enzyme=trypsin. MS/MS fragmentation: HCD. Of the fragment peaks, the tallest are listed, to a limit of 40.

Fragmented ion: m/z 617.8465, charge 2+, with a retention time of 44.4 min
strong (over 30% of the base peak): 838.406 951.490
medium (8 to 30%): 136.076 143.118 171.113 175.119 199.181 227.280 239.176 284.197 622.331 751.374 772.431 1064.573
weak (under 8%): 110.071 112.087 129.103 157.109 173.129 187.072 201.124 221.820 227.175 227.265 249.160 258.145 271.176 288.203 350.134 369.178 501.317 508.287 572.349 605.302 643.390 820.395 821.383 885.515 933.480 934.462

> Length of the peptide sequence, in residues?
11 amino acid residues.

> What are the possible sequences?
GLLLSENGYLR
Estimated probability: 99%

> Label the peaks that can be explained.
175.119 (y_1) | 288.203 (y_2) | 508.287 (y_4) | 622.331 (y_5) | 751.374 (y_6) | 838.406 (y_7) | 951.490 (y_8) | 1064.573 (y_9) | 171.113 (b_2) | 284.197 (b_3) | 157.109 (y_1-H2O) | 271.176 (y_2-NH3) | 605.302 (y_5-NH3) | 820.395 (y_7-H2O) | 821.383 (y_7-NH3) | 933.480 (y_8-H2O) | 934.462 (y_8-NH3) | 143.118 (a_2) | 173.129 (int. LS-CO) | 199.181 (int. LL-CO) | 201.124 (int. LS) | 227.175 (int. LL) | 112.087 (R-NH3 immonium) | 136.076 (Y immonium)